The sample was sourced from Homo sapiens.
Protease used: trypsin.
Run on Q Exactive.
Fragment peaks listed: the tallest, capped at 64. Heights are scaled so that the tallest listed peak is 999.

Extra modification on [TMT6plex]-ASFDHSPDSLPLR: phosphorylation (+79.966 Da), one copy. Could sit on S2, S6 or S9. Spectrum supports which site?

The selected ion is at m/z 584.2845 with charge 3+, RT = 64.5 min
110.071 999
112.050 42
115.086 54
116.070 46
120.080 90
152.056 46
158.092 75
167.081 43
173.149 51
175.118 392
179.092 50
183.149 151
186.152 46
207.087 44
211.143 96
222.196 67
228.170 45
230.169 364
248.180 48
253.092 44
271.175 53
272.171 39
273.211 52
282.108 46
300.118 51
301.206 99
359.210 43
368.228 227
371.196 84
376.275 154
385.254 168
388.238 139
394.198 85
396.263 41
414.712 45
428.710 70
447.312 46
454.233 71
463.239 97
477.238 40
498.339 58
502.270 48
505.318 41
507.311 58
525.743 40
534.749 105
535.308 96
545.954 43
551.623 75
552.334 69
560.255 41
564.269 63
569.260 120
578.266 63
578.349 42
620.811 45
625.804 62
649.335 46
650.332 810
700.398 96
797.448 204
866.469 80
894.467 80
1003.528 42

The peptide is [TMT6plex]-ASFDHS[Phospho]PDSLPLR, with the modification on S6. Compatible with y6 at 700.398 and y7 at 797.448: S6. Not compatible: S9. Placement on S6 fits b2 at 388.238, b3 at 535.308 and b4 at 650.332; placement on S2 does not.

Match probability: 99%
Fragment matches:
110.071  immonium H
120.080  immonium F
158.092  y1-17
175.118  y1
183.149  internal-LP-28
211.143  internal-LP
230.169  cleaved tag
253.092  internal-DH
271.175  y2-17
273.211  a1
282.108  internal-PDS-18
300.118  internal-PDS
301.206  b1
368.228  y3-17
385.254  y3
388.238  b2
394.198  b5^2
428.710  b6-98^2
477.238  b7-98^2
498.339  y4
502.270  y9-98^2
507.311  a3
534.749  b8-98^2
535.308  b3
551.623  precursor-98^3
578.266  b9-98^2
650.332  b4
700.398  y6
797.448  y7
866.469  y8-98
1003.528  y9-98